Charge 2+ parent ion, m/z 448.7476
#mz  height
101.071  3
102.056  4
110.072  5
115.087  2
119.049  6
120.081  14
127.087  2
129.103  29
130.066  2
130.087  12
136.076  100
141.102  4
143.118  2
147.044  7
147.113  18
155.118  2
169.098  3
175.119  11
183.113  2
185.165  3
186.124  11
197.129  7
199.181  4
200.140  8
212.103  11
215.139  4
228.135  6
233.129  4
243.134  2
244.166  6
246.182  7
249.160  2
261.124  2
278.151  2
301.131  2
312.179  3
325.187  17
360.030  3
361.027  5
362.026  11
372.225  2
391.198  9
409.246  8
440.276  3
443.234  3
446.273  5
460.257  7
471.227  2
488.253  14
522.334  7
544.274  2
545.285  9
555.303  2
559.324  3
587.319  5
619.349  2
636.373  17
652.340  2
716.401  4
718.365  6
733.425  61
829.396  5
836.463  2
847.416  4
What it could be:
- YPNLYVK (prob. 99%)
Modifications: none | Formula: C44H65N9O11 | Mass error: +0.3 ppm | Matched intensity: 66% | Cleavages seen: 6 of 6 | Protein: Polyadenylate-binding protein (Tb09.211.2150, Q38DU2) | Organism: Trypanosoma brucei | Order not shown by the fragments: none
Assignments: y1-H2O (129.103), y1-NH3 (130.087), imm. Y (136.076), y1 (147.113), int NL-CO (200.140), int PN (212.103), int NL (228.135), a2 (233.129), y2 (246.182), b2 (261.124), int PNL (325.187), int NLY (391.198), y3 (409.246), a4 (460.257), b4-NH3 (471.227), b4 (488.253), y4 (522.334), int PNLYV (587.319), y5-NH3 (619.349), y5 (636.373), y6-NH3 (716.401), y6 (733.425)

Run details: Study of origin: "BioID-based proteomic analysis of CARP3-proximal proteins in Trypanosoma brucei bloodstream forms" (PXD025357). The sample under study is from Trypanosoma brucei. Experimental condition: material: cells; time: bloodstream form. enzyme=trypsin. The instrument was Q Exactive. Where isotope peaks gave a fragment's charge, it was converted to its singly charged m/z.